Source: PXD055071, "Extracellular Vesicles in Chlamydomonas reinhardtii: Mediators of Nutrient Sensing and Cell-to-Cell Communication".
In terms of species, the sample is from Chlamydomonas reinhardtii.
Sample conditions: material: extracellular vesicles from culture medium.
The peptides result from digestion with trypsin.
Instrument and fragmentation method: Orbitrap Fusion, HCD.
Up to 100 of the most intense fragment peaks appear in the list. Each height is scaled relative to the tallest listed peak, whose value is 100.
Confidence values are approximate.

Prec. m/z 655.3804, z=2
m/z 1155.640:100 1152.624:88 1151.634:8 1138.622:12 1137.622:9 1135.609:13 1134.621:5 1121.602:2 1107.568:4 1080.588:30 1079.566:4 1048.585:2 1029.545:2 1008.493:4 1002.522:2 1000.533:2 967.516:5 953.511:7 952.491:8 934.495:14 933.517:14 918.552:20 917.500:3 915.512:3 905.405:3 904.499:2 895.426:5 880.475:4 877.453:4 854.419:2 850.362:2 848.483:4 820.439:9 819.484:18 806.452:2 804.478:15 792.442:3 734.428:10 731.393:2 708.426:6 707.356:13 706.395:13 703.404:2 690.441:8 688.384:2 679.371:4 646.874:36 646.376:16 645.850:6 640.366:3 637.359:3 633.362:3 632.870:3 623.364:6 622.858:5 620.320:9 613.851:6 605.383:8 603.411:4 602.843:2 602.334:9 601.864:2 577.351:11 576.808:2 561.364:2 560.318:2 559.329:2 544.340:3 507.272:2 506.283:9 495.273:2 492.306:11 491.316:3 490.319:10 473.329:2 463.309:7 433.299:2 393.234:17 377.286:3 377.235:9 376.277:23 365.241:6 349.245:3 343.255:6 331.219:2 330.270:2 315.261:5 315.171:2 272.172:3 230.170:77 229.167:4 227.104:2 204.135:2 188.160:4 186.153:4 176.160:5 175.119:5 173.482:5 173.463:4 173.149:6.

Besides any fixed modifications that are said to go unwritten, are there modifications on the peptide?
Yes. On the peptide: a TMT 6/10/11-plex tag on the N-terminus and a TMT 6/10/11-plex tag on K7.

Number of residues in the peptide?
The peptide is 7 residues long.

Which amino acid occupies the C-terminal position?
Lysine, K.

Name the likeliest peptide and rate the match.
[TMT6plex]-FENSINK[TMT6plex] [99%]

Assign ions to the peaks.
376.277 [y1] | 490.319 [y2] | 603.411 [y3] | 690.441 [y4] | 804.478 [y5] | 933.517 [y6] | 377.235 [b1] | 506.283 [b2] | 620.320 [b3] | 707.356 [b4] | 820.439 [b5] | 934.495 [b6] | 915.512 [y6-H2O] | 349.245 [a1] | 792.442 [a5] | 646.376 [p-H2O++] | 646.874 [p-NH3++] | 230.170 [whole tag]